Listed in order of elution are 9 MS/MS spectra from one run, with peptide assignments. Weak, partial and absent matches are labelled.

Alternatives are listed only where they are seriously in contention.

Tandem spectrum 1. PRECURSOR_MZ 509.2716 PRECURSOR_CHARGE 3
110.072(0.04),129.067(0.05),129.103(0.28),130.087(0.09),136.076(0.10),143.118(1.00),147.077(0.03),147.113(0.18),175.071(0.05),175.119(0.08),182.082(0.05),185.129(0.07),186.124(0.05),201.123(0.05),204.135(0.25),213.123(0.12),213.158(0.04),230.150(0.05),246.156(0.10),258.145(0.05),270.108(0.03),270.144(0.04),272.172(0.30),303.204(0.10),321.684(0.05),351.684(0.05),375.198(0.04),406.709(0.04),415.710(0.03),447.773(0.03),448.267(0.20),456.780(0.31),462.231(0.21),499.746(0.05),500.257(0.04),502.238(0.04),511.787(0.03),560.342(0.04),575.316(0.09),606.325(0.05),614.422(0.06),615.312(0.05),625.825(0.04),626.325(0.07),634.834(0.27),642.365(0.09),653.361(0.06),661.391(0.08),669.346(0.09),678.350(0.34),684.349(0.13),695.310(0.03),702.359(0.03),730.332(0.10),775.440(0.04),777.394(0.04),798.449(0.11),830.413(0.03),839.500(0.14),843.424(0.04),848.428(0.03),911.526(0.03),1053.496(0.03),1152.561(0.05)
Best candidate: [Carbamidomethyl]-LSGGDQLHTGTVVGK
Confidence: 75%
Explained peaks:
- 110.072: immonium H
- 129.103: y1-H2O
- 130.087: y1-NH3
- 143.118: a1
- 147.113: y1
- 186.124: y2-H2O
- 201.123: TV internal
- 204.135: y2
- 230.150: a2
- 258.145: b2
- 303.204: y3
- 511.787: y10-NH3²⁺
- 560.342: y6
- 606.325: y12²⁺
- 625.825: y13-H2O²⁺
- 626.325: y13-NH3²⁺
- 634.834: y13²⁺
- 661.391: y7
- 669.346: y14-H2O²⁺
- 678.350: y14²⁺
- 798.449: y8
- 911.526: y9

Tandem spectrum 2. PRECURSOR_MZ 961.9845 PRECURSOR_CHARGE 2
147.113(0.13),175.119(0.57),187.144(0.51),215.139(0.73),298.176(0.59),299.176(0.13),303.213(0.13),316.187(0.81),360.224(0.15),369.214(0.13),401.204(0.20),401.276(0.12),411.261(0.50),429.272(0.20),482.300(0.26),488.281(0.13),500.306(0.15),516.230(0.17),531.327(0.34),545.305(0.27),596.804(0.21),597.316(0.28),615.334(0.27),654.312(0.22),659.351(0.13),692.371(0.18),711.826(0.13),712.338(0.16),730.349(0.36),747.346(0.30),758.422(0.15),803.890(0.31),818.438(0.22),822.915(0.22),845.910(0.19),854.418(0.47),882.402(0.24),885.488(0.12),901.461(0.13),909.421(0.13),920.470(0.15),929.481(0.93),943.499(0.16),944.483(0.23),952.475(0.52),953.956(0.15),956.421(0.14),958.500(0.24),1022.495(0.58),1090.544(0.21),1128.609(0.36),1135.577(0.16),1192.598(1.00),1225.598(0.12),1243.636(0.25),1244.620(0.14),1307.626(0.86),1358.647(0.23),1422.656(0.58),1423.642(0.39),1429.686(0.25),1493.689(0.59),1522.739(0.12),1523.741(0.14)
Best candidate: TLTIADN[Deamidated]GIGM[Oxidation]TADEVKR selected as M+1
Confidence: 90%
Explained peaks:
- 175.119: y1
- 187.144: a2
- 215.139: b2
- 298.176: b3-H2O
- 303.213: y2
- 316.187: b3
- 401.204: TIAD internal
- 401.276: a4
- 411.261: b4-H2O
- 429.272: b4
- 482.300: b5-H2O
- 500.306: b5
- 531.327: y4
- 596.804: y11²⁺
- 597.316: b6-H2O
- 615.334: b6
- 654.312: y12²⁺
- 711.826: y13²⁺
- 747.346: y14²⁺
- 803.890: y15²⁺
- 818.438: y7
- 845.910: y16-NH3²⁺
- 854.418: y16²⁺
- 929.481: precursor-CH4SO²⁺
- 952.475: precursor-H2O²⁺
- 958.500: y9-CH4SO
- 1022.495: y9
- 1135.577: y10
- 1192.598: y11
- 1307.626: y12
- 1358.647: y13-CH4SO
- 1422.656: y13
- 1429.686: y14-CH4SO
- 1493.689: y14

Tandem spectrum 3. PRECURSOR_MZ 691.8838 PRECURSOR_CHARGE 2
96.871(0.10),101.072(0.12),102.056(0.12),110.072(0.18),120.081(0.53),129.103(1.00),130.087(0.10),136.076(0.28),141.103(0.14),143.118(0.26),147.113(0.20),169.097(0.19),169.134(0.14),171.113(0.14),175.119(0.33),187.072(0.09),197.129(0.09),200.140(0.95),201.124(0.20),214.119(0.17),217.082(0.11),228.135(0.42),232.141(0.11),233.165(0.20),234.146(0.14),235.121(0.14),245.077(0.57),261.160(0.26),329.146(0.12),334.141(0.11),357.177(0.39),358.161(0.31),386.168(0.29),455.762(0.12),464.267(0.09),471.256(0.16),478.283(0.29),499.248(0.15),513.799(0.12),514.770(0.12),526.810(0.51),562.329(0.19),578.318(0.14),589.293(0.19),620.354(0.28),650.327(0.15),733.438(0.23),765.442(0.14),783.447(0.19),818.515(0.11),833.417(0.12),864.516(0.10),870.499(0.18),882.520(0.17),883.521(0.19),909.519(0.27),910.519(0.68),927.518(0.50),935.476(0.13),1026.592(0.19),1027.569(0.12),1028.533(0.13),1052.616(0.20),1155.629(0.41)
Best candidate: [Carbamidomethyl]-GIEVGHIFQLGR
Confidence: 65%
Explained peaks:
- 101.072: immonium Q
- 102.056: immonium E
- 110.072: immonium H
- 120.081: immonium F
- 175.119: y1
- 200.140: a2
- 228.135: b2
- 232.141: y2
- 357.177: b3
- 464.267: y8²⁺
- 513.799: y9²⁺
- 578.318: y10²⁺
- 620.354: y5
- 650.327: b6
- 733.438: y6
- 870.499: y7
- 927.518: y8
- 1026.592: y9
- 1155.629: y10

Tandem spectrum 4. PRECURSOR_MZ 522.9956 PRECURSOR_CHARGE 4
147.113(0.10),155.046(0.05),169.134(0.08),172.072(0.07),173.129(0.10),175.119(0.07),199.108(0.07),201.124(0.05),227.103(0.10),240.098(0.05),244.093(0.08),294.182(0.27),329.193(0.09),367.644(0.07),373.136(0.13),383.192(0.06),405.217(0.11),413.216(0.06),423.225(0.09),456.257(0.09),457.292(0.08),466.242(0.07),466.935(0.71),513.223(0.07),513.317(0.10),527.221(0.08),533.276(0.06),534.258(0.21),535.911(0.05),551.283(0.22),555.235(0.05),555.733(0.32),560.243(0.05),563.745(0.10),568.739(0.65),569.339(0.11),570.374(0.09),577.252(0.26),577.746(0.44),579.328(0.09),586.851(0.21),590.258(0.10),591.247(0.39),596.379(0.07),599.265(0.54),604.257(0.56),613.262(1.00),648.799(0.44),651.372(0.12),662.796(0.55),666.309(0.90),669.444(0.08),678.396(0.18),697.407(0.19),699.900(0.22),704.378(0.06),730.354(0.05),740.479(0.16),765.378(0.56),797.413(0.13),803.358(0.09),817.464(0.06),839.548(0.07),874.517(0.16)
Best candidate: VGQQAPDFTATAVVDQEFK with a calcium ion in place of two protons (+37.947 Da); the site is not settled
Confidence: 40%
Explained peaks:
- 147.113: y1
- 294.182: y2
- 373.136: DQE internal
- 383.192: y6²⁺
- 405.217: y3-H2O
- 413.216: b4
- 423.225: y3
- 466.242: b5-H2O
- 533.276: y4-H2O
- 534.258: y4-NH3
- 551.283: y4
- 666.309: y5
- 765.378: y6
- 803.358: y14²⁺

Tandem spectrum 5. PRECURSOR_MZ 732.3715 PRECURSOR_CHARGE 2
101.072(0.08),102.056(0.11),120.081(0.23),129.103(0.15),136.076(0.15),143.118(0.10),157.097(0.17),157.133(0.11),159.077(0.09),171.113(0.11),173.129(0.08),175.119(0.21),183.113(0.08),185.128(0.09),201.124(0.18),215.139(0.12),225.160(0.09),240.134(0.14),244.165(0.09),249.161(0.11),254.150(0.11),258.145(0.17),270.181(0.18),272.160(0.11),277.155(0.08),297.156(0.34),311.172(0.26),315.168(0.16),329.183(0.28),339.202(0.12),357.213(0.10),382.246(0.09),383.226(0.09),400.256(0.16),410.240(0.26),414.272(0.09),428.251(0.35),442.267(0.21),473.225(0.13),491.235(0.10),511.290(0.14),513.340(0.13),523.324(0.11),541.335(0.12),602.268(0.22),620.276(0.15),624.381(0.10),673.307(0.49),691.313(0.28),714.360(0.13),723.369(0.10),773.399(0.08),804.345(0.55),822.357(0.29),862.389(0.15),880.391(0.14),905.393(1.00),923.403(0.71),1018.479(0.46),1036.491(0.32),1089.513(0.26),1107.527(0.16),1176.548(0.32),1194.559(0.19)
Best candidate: VGLSALTM[Oxidation]AEH[Oxidation]FR
Confidence: 70%
Explained peaks:
- 102.056: immonium E
- 120.081: immonium F
- 129.103: a2
- 143.118: GL-CO internal
- 157.097: b2
- 157.133: AL-CO internal
- 159.077: SA internal
- 171.113: GL internal
- 173.129: LS-CO internal
- 175.119: y1
- 183.113: LS-H2O internal
- 185.128: AL internal
- 201.124: LS internal
- 215.139: LT internal
- 240.134: GLS-H2O internal
- 254.150: LSA-H2O internal
- 258.145: GLS internal
- 270.181: b3
- 272.160: LSA internal
- 329.183: GLSA internal
- 339.202: b4-H2O
- 357.213: b4
- 400.256: a5
- 410.240: b5-H2O
- 428.251: b5
- 513.340: a6
- 523.324: b6-H2O
- 541.335: b6
- 723.369: precursor-H2O²⁺
- 804.345: y6-H2O
- 822.357: y6
- 905.393: y7-H2O
- 923.403: y7
- 1018.479: y8-H2O
- 1036.491: y8
- 1089.513: y9-H2O
- 1107.527: y9
- 1176.548: y10-H2O
- 1194.559: y10

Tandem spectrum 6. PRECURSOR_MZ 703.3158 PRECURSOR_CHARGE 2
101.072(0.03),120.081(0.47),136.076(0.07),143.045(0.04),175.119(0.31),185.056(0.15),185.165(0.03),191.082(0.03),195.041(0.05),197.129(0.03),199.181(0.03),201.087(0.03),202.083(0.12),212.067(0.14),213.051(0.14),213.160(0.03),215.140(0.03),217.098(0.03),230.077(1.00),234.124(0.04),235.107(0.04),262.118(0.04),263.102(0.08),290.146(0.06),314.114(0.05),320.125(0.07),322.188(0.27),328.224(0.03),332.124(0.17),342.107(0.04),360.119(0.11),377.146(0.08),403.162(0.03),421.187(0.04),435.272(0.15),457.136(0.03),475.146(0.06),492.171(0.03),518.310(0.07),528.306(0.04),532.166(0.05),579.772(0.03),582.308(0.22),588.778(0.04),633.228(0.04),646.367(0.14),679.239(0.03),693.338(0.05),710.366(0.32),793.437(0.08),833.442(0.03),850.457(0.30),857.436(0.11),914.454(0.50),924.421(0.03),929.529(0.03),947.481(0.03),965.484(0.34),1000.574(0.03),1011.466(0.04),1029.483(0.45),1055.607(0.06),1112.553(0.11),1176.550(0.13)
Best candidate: DNFDGFQM[Oxidation]LFR
Confidence: 99%
Explained peaks:
- 101.072: immonium Q
- 120.081: immonium F
- 175.119: y1
- 202.083: a2
- 212.067: b2-H2O
- 213.051: b2-NH3
- 230.077: b2
- 234.124: NF-CO internal
- 235.107: FD-CO internal
- 262.118: NF internal
- 263.102: FD internal
- 320.125: FDG internal
- 322.188: y2
- 360.119: b3-NH3
- 377.146: b3
- 435.272: y3
- 475.146: b4-NH3
- 492.171: b4
- 518.310: y4-CH4SO
- 532.166: b5-NH3
- 579.772: y9-H2O²⁺
- 582.308: y4
- 588.778: y9²⁺
- 646.367: y5-CH4SO
- 679.239: b6-NH3
- 693.338: y5-NH3
- 710.366: y5
- 793.437: y6-CH4SO
- 850.457: y7-CH4SO
- 857.436: y6
- 914.454: y7
- 965.484: y8-CH4SO
- 1011.466: y8-H2O
- 1029.483: y8
- 1112.553: y9-CH4SO
- 1176.550: y9

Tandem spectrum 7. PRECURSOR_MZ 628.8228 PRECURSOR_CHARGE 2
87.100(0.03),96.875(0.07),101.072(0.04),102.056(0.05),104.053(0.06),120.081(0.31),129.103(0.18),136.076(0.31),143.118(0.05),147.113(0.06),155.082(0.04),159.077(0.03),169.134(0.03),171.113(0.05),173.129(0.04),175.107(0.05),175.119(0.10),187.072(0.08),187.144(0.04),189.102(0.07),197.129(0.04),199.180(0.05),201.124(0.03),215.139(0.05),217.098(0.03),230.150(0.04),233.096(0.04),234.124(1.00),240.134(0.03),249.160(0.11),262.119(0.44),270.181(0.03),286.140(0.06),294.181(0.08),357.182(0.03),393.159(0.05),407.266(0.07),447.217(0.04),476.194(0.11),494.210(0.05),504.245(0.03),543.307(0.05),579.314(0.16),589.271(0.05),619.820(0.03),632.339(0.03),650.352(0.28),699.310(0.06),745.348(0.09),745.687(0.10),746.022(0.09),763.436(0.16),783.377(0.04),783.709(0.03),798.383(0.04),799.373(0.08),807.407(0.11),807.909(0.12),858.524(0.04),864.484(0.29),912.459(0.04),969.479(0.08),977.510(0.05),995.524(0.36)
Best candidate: [Carbamidomethyl]-GFMTIAGDLFK
Confidence: 70%
Explained peaks:
- 104.053: immonium M
- 120.081: immonium F
- 129.103: y1-H2O
- 147.113: y1
- 187.144: TI-CO internal
- 197.129: TI-H2O internal
- 215.139: TI internal
- 233.096: MT internal
- 234.124: a2
- 262.119: b2
- 286.140: GDL internal
- 294.181: y2
- 393.159: b3
- 407.266: y3
- 476.194: b4-H2O
- 494.210: b4
- 579.314: y5
- 619.820: precursor-H2O²⁺
- 632.339: y6-H2O
- 650.352: y6
- 763.436: y7
- 864.484: y8
- 977.510: y9-H2O
- 995.524: y9

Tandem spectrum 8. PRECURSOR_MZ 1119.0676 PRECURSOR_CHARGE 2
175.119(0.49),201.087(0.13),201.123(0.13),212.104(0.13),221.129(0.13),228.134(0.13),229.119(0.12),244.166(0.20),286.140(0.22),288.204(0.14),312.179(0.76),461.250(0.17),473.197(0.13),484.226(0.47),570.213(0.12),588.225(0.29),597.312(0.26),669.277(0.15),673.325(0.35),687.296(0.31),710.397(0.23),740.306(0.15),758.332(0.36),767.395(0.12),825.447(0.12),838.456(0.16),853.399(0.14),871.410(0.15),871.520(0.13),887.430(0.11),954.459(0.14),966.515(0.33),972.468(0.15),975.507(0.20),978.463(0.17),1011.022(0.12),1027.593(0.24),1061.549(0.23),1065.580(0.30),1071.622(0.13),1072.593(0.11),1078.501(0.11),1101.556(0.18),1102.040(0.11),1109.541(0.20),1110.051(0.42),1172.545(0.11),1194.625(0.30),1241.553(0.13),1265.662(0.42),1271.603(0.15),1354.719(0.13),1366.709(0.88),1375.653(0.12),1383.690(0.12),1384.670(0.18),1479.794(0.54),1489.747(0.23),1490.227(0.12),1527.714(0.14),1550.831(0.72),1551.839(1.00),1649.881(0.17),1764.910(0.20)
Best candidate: N[Deamidated]TAGQDVALTAEVQQLLGDHR
Confidence: 99%
Explained peaks:
- 175.119: y1
- 201.087: AE internal
- 201.123: EV-CO internal
- 228.134: VQ internal
- 229.119: EV internal
- 286.140: DVA internal
- 312.179: y2
- 473.197: b5
- 484.226: y4
- 570.213: b6-H2O
- 588.225: b6
- 597.312: y5
- 687.296: b7
- 710.397: y6
- 758.332: b8
- 825.447: y15²⁺
- 838.456: y7
- 853.399: b9-H2O
- 871.410: b9
- 954.459: b10-H2O
- 966.515: y8
- 972.468: b10
- 975.507: y18²⁺
- 1011.022: y19²⁺
- 1061.549: y20²⁺
- 1065.580: y9
- 1110.051: precursor-H2O²⁺
- 1172.545: b12
- 1194.625: y10
- 1265.662: y11
- 1271.603: b13
- 1366.709: y12
- 1479.794: y13
- 1550.831: y14
- 1551.839: y14 isotope

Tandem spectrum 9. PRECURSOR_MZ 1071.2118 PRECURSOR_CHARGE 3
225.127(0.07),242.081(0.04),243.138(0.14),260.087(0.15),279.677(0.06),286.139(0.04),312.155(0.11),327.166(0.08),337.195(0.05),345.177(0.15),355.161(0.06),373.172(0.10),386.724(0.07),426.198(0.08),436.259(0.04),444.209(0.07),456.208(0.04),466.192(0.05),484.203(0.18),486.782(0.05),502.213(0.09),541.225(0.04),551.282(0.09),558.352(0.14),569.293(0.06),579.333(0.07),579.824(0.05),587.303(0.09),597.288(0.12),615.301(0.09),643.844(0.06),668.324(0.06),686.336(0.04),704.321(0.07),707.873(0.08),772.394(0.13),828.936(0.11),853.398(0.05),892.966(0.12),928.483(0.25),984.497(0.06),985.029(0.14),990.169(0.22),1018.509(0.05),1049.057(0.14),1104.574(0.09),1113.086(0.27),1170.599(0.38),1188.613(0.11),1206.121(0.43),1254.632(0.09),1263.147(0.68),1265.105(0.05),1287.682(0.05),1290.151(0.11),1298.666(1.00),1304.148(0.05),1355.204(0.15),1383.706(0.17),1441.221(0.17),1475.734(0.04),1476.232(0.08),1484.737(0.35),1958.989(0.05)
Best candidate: EISN[Deamidated]GIANADQQLAQLEQEGQTVVDQVRR selected as M+1
Confidence: 90%
Explained peaks:
- 260.087: SN[Deamidated]G internal
- 279.677: y4²⁺
- 286.139: N[Deamidated]GI internal
- 312.155: b3-H2O
- 337.195: y5²⁺
- 373.172: ISN[Deamidated]G internal
- 386.724: y6²⁺
- 436.259: y7²⁺
- 484.203: b5-H2O
- 486.782: y8²⁺
- 502.213: b5
- 558.352: y4
- 587.303: a6
- 597.288: b6-H2O
- 615.301: b6
- 643.844: y11²⁺
- 668.324: b7-H2O
- 686.336: b7
- 707.873: y12²⁺
- 772.394: y13²⁺
- 828.936: y14²⁺
- 853.398: b9-H2O
- 892.966: y15²⁺
- 928.483: y16²⁺
- 985.029: y17²⁺
- 990.169: y27³⁺
- 1049.057: y18²⁺
- 1104.574: y19-NH3²⁺
- 1113.086: y19²⁺
- 1170.599: y20²⁺
- 1206.121: y21²⁺
- 1254.632: y22-NH3²⁺
- 1263.147: y22²⁺
- 1290.151: y23-NH3²⁺
- 1298.666: y23²⁺
- 1355.204: y24²⁺
- 1383.706: y25²⁺
- 1441.221: y26²⁺
- 1475.734: y27-H2O²⁺
- 1476.232: y27-NH3²⁺
- 1484.737: y27²⁺

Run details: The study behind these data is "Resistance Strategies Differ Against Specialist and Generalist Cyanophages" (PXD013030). Conditions of this sample: organism: Synechococcus; treatment: cyanophage infection. Digestion enzyme: trypsin. Acquisition: HCD on Q Exactive.